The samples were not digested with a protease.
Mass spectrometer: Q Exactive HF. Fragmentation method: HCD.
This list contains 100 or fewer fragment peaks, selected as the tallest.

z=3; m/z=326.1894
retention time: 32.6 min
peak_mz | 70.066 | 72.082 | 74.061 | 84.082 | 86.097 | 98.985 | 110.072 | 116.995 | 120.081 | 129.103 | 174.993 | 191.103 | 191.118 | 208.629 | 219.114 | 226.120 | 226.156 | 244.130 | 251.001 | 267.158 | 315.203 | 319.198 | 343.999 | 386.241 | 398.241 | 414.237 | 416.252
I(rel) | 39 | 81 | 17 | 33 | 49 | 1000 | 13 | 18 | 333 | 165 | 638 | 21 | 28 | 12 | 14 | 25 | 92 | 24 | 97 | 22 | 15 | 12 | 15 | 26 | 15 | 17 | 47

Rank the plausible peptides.
FADKVPKTA
Assignment confidence: 99%

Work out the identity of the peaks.
70.07 (immonium P); 72.08 (immonium V); 74.06 (immonium T); 84.08 (immonium K-NH3); 120.08 (immonium F); 191.10 (y2); 191.12 (a2); 208.63 (y4²⁺); 219.11 (b2); 319.20 (y3); 398.24 (y4-H2O); 414.24 (int(ADKV)); 416.25 (y4)

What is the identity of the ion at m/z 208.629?
Identity of m/z 208.629: y4²⁺ - the last 4 residues (PKTA), charge 2+.

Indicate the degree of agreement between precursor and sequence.
m/z (calc) = 326.1869; error = +7.6 ppm.